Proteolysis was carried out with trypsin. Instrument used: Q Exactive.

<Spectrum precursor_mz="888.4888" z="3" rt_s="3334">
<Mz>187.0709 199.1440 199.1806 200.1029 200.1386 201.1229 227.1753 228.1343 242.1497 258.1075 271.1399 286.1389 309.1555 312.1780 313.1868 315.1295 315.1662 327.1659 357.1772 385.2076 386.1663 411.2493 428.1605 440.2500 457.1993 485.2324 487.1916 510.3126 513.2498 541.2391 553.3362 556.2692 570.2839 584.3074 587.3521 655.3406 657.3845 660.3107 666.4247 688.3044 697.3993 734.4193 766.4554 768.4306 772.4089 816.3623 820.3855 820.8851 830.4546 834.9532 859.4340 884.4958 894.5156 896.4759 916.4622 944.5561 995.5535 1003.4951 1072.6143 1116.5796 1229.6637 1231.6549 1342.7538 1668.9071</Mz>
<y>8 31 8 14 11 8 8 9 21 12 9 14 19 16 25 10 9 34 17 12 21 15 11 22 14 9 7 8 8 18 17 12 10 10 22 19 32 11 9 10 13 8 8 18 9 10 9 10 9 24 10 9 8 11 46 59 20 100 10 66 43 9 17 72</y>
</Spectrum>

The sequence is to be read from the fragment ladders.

For precursor m/z 888.4888 and charge 3+: neutral mass 2662.445 Da.

y ladder, starting at 19.018 for water plus a proton, read from the C-terminus:
y2 312.1780: +293.1602 = a gap that may be H + R (this step gives no order)
y3 411.2493: +99.0713 = V
y4 510.3126: +99.0633 = V
y5 657.3845: +147.0719 = F
y6 772.4089: +115.0244 = D
y7 859.4340: +87.0251 = S
y8 916.4622: +57.0282 = G
y9 1003.4951: +87.0329 = S
y10 1116.5796: +113.0845 = L/I
y11 1229.6637: +113.0841 = L/I
y12 1342.7538: +113.0901 = L/I
y 1668.9071: +326.1533 = an unassigned stretch
The gap from the last y ion to the whole peptide (MH+) is 994.54, which corresponds to an unassigned stretch

b series read N-terminus first; origin at a proton (1.007):
b2 199.1440: +198.1367 = a gap consistent with V + V
b 385.2076: +186.0636 = a gap that may be W, or A + D, or E + G (this step gives no order)
b 584.3074: +199.0998 = a gap that may be A + Q (this step gives no order)
b 655.3406: +71.0332 = A
b 768.4306: +113.0900 = L/I
b 896.4759: +128.0453 = Q
b 995.5535: +99.0776 = V

Sequence with mass gaps: (198.1367 Da)(186.0636 Da)(199.0998 Da)ALQV(326.1533 Da)LLLSGSDFVV(293.1602 Da). L stands for leucine or isoleucine, which have the same mass.

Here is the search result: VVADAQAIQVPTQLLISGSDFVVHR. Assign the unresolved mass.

The gap of 198.1367 is VV, calculated 198.137.
The gap of 186.0636 is AD, calculated 186.064.
The gap of 199.0998 is AQ, calculated 199.096.
The gap of 326.1533 is PTQ, calculated 326.159.
The gap of 293.1602 is HR, calculated 293.160.
Whole peptide: calculated 2662.444 Da, measured 2662.445.

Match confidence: 0.99
Peak assignments: 312.1780 = y2, 411.2493 = y3, 510.3126 = y4, 657.3845 = y5, 772.4089 = y6, 859.4340 = y7, 916.4622 = y8, 1003.4951 = y9, 1116.5796 = y10, 1229.6637 = y11, 1342.7538 = y12, 1668.9071 = y15, 834.9532 = y15++, 884.4958 = y16++, 199.1440 = b2, 385.2076 = b4, 584.3074 = b6, 655.3406 = b7, 768.4306 = b8, 896.4759 = b9, 995.5535 = b10, 187.0709 = internal AD, 199.1806 = internal LL-CO, 200.1029 = internal AQ, 200.1386 = internal QV-CO, 201.1229 = internal IS, 227.1753 = internal LL, 228.1343 = internal QV, 242.1497 = internal IQ, 258.1075 = internal ADA, 271.1399 = internal AQA, 286.1389 = internal VAD, 309.1555 = internal PTQ-H2O, 313.1868 = internal QAI, 315.1295 = internal DAQ, 327.1659 = internal PTQ, 357.1772 = internal VADA, 386.1663 = internal ADAQ, 440.2500 = internal PTQL, 553.3362 = internal PTQLL